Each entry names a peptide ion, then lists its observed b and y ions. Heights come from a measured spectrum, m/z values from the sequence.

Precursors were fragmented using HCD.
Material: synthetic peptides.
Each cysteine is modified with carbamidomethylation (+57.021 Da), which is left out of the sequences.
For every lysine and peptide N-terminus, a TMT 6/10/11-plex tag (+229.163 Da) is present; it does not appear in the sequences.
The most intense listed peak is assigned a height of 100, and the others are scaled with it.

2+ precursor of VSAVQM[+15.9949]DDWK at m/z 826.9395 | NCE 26
329.239   38 (b1)
376.276   15 (y1)
416.271   15 (b2)
487.308   23 (b3)
562.355   100 (y2)
586.376   31 (b4)
677.382   31 (y3)
714.435   15 (b5)
792.409   8 (y4)
976.497   15 (b7)
1067.503   8 (y6)
1091.524   38 (b8)
1324.641   15 (y9)

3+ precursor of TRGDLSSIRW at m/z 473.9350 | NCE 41
205.097   5 (y1)
244.163   11 (b2^2)
330.187   100 (b4^2)
331.218   12 (b1)
361.198   8 (y2)
386.729   8 (b5^2)
430.245   23 (b6^2)
473.761   52 (b7^2)
530.303   14 (b8^2)
561.314   20 (y4)
648.346   45 (y5)
659.367   10 (b4)
761.430   29 (y6)
859.484   11 (b6)
876.457   6 (y7)
933.479   11 (y8)
946.516   17 (b7)

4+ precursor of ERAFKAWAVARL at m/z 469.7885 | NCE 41
132.102   8 (y1)
258.161   48 (b2^2)
288.203   12 (y2)
293.679   12 (b3^2)
364.231   8 (b5^3)
387.910   25 (b6^3)
449.936   40 (b7^3)
458.309   58 (y4)
473.615   92 (b8^3)
506.647   62 (y11^3)
529.346   100 (y5)
530.317   42 (b10^3)
572.364   25 (y8^2)
581.361   23 (b6^2)
582.351   17 (b11^3)
674.401   37 (b7^2)
681.416   37 (y10^2)
709.919   47 (b8^2)
715.425   47 (y6)
733.419   20 (b4)
759.453   12 (b9^2)
786.462   33 (y7)

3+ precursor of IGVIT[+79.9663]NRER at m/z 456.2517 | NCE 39
175.119   45 (y1)
230.635   4 (y3^2)
287.656   21 (y4^2)
304.162   13 (y2)
343.254   19 (b1)
400.276   95 (b2)
460.263   1 (y3)
499.344   100 (b3)
532.297   4 (b7^2)
574.306   4 (y4)
612.428   7 (b4)

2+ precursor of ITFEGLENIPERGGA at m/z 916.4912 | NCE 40
204.098   5 (y3)
343.254   100 (b1)
360.199   49 (y4)
444.302   54 (b2)
586.294   51 (y6)
591.370   25 (b3)
699.378   14 (y7)
720.413   32 (b4)
777.434   50 (b5)
813.421   25 (y8)
890.518   24 (b6)
942.464   10 (y9)
1019.561   28 (b7)
1112.569   33 (y11)
1133.604   27 (b8)
1241.612   9 (y12)
1388.680   8 (y13)
1489.728   16 (y14)

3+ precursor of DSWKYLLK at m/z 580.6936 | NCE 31
345.197   50 (b1)
376.276   47 (y1)
432.229   16 (b2)
488.287   59 (b4^2)
489.360   58 (y2)
561.886   22 (y5^2)
569.818   61 (b5^2)
602.444   35 (y3)
618.308   10 (b3)
626.361   85 (b6^2)
654.926   25 (y6^2)
682.903   47 (b7^2)
698.442   100 (y7^2)
765.507   33 (y4)
1251.714   3 (b6)

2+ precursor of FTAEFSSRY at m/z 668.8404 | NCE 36
182.081   9 (y1)
338.182   5 (y2)
377.239   42 (b1)
425.214   9 (y3)
478.286   25 (b2)
512.246   7 (y4)
549.323   34 (b3)
578.303   41 (b8^2)
659.315   39 (y5)
678.366   100 (b4)
788.357   8 (y6)
825.434   32 (b5)
859.394   16 (y7)
912.466   19 (b6)
960.442   30 (y8)
999.498   12 (b7)

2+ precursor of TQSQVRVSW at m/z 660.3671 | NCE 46
205.097   28 (y1)
292.129   19 (y2)
331.218   39 (b1)
391.198   3 (y3)
459.276   67 (b2)
465.272   14 (b6^2)
546.308   70 (b3)
558.322   3 (b8^2)
646.367   52 (y5)
674.367   100 (b4)
773.435   34 (b5)
774.426   19 (y6)
861.458   10 (y7)
989.516   7 (y8)

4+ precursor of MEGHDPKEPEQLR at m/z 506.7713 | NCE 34
175.119   6 (y1)
321.682   5 (y5^2)
342.670   22 (b4^2)
361.211   3 (b1)
400.184   46 (b5^2)
409.242   3 (y8^3)
416.262   4 (y3)
418.562   5 (b7^3)
461.576   11 (b8^3)
490.253   11 (b2)
493.270   2 (y10^3)
493.927   1 (b9^3)
512.277   2 (y11^3)
536.941   2 (b10^3)
545.304   3 (y4)
547.275   31 (b3)
564.832   6 (y7^2)
579.627   1 (b11^3)
613.359   100 (y8^2)
642.357   28 (y5)
670.872   16 (y9^2)
684.334   3 (b4)
691.861   3 (b8^2)
771.400   4 (y6)
799.361   8 (b5)

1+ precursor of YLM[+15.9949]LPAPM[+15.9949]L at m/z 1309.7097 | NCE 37
279.137   9 (y2)
376.190   61 (y3)
393.234   72 (b1)
447.227   4 (y4)
506.318   100 (b2)
544.280   6 (y5)
653.353   93 (b3)
766.437   30 (b4)
863.490   6 (b5)
934.527   9 (b6)

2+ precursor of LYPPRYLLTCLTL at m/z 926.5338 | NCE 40
132.102   7 (y1)
233.150   15 (y2)
343.254   100 (b1)
506.318   83 (b2)
510.297   4 (b6^2)
566.839   9 (b7^2)
603.370   9 (b3)
623.381   8 (b8^2)
673.905   8 (b9^2)
753.921   19 (b10^2)
810.463   7 (b11^2)
856.524   3 (b5)
1132.672   4 (b7)
1249.697   12 (y10)
1346.750   42 (y11)
1509.813   19 (y12)